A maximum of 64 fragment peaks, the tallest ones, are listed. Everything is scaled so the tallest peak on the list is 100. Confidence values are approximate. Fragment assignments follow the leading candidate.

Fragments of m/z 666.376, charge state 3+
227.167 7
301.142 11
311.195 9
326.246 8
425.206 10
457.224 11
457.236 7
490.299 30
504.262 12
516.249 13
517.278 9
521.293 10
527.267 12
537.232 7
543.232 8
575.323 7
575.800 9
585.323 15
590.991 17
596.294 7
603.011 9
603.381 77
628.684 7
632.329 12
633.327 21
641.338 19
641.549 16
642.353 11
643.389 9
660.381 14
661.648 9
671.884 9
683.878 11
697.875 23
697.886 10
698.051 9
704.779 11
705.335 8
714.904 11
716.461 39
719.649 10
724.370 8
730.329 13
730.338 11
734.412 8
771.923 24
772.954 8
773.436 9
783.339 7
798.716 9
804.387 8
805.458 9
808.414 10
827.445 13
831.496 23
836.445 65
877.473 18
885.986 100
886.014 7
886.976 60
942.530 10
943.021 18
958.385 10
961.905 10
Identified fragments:
| m/z | ion |
|---|---|
| 885.986 | y16 2+ |
| 603.381 | y5 |
| 836.445 | y15 2+ |
| 716.461 | y6 |
| 490.299 | y4 |
| 771.923 | y14 2+ |
| 831.496 | y7 |
| 697.875 | b13 2+ |
| 641.338 | b12 2+ |
| 877.473 | y16-NH3 2+ |
| 590.991 | y16 3+ |
| 660.381 | parent-H2O 3+ |
| 827.445 | y15-H2O 2+ |
| 632.329 | b12-H2O 2+ |
| 714.904 | y13 2+ |
| 942.530 | y17 2+ |
| 326.246 | b3 |
| 628.684 | y17 3+ |
| 575.323 | b11-NH3 2+ |
Leading candidate: IIVENSGKDPLDIITTLR
Est. probability: 99%
Runners-up: none found
PTMs: none
Molecular formula: C88H153N23O29
Matched intensity: 51%
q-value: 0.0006
Organism: Candidatus Lokiarchaeum
Measured neutral mass: 1996.106 Da
Order not fixed by the main ion series: S6-L11, T15-R18

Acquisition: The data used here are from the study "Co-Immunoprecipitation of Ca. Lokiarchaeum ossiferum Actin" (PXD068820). This sample is of Candidatus Lokiarchaeum ossiferum origin. Experimental condition: material: formaldehyde-crosslinked cell lysate; treatment: anti-Lokiactin antibody pull-down; extract: immunoprecipitation, on-bead digest. Cleavage enzyme: trypsin. Measured on timsTOF HT.